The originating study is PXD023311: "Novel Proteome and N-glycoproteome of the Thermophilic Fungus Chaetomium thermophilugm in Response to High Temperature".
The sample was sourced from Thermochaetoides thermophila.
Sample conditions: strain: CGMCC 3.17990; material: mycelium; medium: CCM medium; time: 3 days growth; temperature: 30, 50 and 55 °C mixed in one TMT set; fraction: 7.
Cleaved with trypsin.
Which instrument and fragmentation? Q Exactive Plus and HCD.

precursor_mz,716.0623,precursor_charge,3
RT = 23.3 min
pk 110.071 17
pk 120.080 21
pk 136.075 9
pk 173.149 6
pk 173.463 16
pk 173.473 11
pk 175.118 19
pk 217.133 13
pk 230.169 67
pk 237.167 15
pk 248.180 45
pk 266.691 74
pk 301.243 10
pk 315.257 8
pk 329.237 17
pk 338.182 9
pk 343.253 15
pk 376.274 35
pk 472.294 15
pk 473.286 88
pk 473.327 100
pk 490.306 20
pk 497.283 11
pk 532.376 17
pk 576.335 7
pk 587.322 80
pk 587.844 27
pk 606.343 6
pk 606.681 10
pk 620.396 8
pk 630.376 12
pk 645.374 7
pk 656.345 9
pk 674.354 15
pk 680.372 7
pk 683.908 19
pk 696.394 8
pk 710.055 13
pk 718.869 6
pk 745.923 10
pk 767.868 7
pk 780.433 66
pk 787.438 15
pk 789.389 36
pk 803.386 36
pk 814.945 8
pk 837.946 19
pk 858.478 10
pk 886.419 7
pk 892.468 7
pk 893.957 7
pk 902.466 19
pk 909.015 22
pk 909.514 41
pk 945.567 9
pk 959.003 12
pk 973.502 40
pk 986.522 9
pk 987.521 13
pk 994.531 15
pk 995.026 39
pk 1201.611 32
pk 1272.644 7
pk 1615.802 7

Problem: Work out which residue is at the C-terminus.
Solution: Arginine, i.e. R.

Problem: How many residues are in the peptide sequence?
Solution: Residue count: 15.

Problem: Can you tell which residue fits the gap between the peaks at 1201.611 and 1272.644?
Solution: Observed 71.033, residue mass 71.037, matched to alanine (A).

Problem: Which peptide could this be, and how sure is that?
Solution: {"[+229.1629]-IEN[+0.9840]SIADLDAQVDK[+229.1629]R": 0.99}

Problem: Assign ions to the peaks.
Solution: {"175.118": "y1+", "532.376": "y2+", "266.691": "y2++", "945.567": "y6+", "473.286": "y6++", "680.372": "y10++", "780.433": "y12++", "837.946": "y13++", "902.466": "y14++", "343.253": "b1+", "472.294": "b2+", "587.322": "b3+", "674.354": "b4+", "787.438": "b5+", "858.478": "b6+", "973.502": "b7+", "1201.611": "b9+", "1272.644": "b10+", "630.376": "y3-NH3+", "893.957": "y14-NH3++", "656.345": "b4-H2O+", "315.257": "a1+", "710.055": "prec-H2O+++", "230.169": "cleaved tag"}